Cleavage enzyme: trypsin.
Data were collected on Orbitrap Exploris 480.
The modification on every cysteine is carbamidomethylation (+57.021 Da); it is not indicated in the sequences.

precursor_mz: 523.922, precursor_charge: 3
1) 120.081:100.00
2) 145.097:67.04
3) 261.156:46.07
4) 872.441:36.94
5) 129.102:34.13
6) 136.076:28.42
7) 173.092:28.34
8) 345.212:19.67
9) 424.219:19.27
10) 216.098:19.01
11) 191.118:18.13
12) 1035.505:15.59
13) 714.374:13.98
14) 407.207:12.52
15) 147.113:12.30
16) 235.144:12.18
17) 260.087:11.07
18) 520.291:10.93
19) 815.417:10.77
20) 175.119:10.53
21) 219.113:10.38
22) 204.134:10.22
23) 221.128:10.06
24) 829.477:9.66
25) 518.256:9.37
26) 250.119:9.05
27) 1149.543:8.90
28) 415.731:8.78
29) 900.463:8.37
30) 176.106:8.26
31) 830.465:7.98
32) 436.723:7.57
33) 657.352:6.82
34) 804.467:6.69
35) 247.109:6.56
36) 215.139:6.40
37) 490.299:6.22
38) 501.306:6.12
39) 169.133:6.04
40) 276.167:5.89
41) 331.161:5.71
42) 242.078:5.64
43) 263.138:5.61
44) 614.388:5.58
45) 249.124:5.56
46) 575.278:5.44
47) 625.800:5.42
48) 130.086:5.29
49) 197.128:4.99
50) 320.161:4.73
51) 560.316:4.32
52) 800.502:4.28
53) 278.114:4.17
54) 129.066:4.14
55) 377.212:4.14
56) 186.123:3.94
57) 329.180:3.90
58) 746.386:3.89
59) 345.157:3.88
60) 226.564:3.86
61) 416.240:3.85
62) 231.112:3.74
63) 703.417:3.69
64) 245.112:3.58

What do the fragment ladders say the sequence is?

A neutral mass of 1568.744 Da follows from the precursor at m/z 523.922 with charge 3+.

In the y series, reading runs from the C-terminus and begins at water plus a proton (19.018):
y1 175.119: +156.101 = R
y2 276.167: +101.048 = T
y3 407.207: +131.040 = M
y4 520.291: +113.084 = L/I
y5 657.352: +137.061 = H
y6 714.374: +57.022 = G
y7 815.417: +101.043 = T
y8 872.441: +57.024 = G
y9 1035.505: +163.064 = Y
y10 1149.543: +114.038 = N
MH+ - last y ion: 420.21 = an unassigned stretch

The b series goes from the N-terminus, and its starting value is a proton (1.007):
b2 173.092: +172.085 = a gap consistent with A + T
b3 320.161: +147.069 = F

Across the two ladders, b 320.161 to the complement of y 1149.543: 101.05 = T

Sequence with mass gaps: [172.085 Da]FTNYGTGHLMTR. Each L may be isoleucine.

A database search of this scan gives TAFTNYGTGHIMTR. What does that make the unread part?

172.085 = TA (calculated 172.085)
The whole peptide comes to 1568.741 Da, against 1568.744 measured.

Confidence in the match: almost certain, 99%
Peaks accounted for: immonium F = 120.081 | a2 = 145.097 | y8 = 872.441 | immonium Y = 136.076 | b2 = 173.092 | internal-TN = 216.098 | y9 = 1035.505 | y6 = 714.374 | y3 = 407.207 | y4 = 520.291 | y7 = 815.417 | y1 = 175.119 | internal-FT-28 = 221.128 | y9^2 = 518.256 | internal-NY-28 = 250.119 | y10 = 1149.543 | y8^2 = 436.723 | y5 = 657.352 | y2 = 276.167 | internal-FT = 249.124 | y10^2 = 575.278 | y11^2 = 625.800 | b3 = 320.161 | internal-NY = 278.114 | y5^2 = 329.180 | internal-FT-18 = 231.112
Likely interfering peptide: FASQLGVPTK (2+), giving y1 = 147.113 | b2 = 219.113 | y3 = 345.212 | y5 = 501.306 | y6 = 614.388 | y8 = 829.477